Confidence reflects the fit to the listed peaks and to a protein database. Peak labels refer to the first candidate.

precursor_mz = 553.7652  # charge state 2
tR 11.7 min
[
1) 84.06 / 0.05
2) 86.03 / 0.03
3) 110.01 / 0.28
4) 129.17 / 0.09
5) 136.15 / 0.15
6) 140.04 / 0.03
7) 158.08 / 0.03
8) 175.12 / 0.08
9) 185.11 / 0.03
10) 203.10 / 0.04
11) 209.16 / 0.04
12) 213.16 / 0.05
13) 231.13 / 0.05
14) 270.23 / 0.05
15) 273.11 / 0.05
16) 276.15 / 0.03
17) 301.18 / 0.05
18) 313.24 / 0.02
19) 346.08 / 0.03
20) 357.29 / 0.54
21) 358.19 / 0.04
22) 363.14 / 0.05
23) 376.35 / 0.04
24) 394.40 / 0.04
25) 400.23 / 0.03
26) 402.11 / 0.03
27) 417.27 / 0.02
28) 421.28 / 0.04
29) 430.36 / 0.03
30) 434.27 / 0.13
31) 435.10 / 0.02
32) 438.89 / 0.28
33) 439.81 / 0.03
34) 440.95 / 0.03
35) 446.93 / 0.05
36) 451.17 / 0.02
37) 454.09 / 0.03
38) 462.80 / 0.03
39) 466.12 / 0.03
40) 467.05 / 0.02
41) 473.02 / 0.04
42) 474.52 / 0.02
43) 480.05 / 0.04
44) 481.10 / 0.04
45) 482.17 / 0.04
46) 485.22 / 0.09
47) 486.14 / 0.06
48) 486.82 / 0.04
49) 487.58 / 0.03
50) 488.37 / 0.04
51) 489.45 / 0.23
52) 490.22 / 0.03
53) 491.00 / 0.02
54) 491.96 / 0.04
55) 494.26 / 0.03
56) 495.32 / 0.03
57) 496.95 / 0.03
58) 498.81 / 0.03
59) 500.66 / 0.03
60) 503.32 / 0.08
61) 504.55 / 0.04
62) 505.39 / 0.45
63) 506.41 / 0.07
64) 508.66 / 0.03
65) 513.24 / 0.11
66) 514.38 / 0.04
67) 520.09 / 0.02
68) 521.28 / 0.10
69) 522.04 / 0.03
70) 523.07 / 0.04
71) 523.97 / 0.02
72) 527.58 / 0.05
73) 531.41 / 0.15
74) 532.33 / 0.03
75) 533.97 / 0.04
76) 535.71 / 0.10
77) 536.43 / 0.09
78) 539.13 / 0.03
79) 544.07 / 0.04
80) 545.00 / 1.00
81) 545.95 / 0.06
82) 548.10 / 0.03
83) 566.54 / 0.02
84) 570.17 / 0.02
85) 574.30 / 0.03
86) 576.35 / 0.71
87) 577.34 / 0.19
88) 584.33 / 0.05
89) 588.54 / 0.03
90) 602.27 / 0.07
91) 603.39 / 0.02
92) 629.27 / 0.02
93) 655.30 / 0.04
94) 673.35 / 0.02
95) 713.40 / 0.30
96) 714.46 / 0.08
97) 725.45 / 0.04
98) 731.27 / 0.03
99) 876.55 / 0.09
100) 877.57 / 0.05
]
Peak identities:
  175.12 y1 +R
  276.15 y2 +T
  363.14 y3 +S
  434.27 y4 +A
  505.39 y5 +A
  576.35 y6 +A
  713.40 y7 +H
  357.29 y7 2+
  876.55 y8 +Y
  438.89 y8 2+
  489.45 y9 2+ +T
  231.13 b2 +ET
  531.41 b4 +YH
  602.27 b5 +A
  673.35 b6 +A
  158.08 y1-NH3
  417.27 y4-NH3
  213.16 b2-H2O
  513.24 b4-H2O
  584.33 b5-H2O
  655.30 b6-H2O
  203.10 a2
  503.32 a4
  545.00 p-H2O 2+
  110.01 H immonium
  136.15 Y immonium
  435.10 y4 iso1
  506.41 y5 iso1
  514.38 b4-H2O iso1
  532.33 b4 iso1
  577.34 y6 iso1
  603.39 b5 iso1
  714.46 y7 iso1
  877.57 y8 iso1
Sequences that fit:
1. ETYHAAASTR, 99%
PTMs: none
Molecular formula: C46H71N15O17
Backbone bonds with an ion: 9 of 9
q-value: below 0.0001
Organism: Toxoplasma gondii
Order not fixed by the main ion series: none

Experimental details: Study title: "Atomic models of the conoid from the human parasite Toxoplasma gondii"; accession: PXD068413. The sample under study is from Toxoplasma gondii. Proteins were digested with trypsin. MS used: Orbitrap Eclipse. Low-resolution MS/MS; allow 0.5 m/z on fragment masses.